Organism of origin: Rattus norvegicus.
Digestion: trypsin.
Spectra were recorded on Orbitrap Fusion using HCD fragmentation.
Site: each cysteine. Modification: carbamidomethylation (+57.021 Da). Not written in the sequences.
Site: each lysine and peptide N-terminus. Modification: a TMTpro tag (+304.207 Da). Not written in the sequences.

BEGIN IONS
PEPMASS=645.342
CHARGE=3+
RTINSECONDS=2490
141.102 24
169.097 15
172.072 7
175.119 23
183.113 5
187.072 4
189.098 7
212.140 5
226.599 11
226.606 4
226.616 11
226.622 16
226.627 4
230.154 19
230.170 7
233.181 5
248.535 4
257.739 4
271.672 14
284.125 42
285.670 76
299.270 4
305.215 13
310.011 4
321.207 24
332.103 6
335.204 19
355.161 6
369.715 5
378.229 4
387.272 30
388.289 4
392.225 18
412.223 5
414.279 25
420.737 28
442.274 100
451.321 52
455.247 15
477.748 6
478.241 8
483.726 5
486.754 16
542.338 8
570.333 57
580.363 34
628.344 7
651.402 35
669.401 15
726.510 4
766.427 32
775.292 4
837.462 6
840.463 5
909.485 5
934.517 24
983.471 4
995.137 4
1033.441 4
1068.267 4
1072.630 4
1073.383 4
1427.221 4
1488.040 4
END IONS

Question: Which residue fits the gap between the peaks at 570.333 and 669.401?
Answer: The difference is 99.068, which corresponds to valine (V), residue mass 99.068.

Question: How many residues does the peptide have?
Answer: 12 residues.

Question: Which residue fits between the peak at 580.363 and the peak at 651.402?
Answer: The separation is 71.039, consistent with alanine (A) at residue mass 71.037.

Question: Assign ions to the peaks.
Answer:
ion	m/z
y1	451.321
y2	580.363
y3	651.402
y4	766.427
y5	837.462
y6	934.517
b1	442.274
b2	570.333
b2++	285.670
b3	669.401
b3++	335.204
b4++	392.225
b5	840.463
b5++	420.737
b5-NH3++	412.223
b6-NH3	983.471
a1	414.279
a2	542.338
internal PA-CO	141.102
internal PA	169.097
internal NG	172.072
internal AD	187.072
internal PAD	284.125
internal NGC	332.103
internal PADA	355.161
tag ion	305.215

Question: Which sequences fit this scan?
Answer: HQVNGCPADAEK (99%)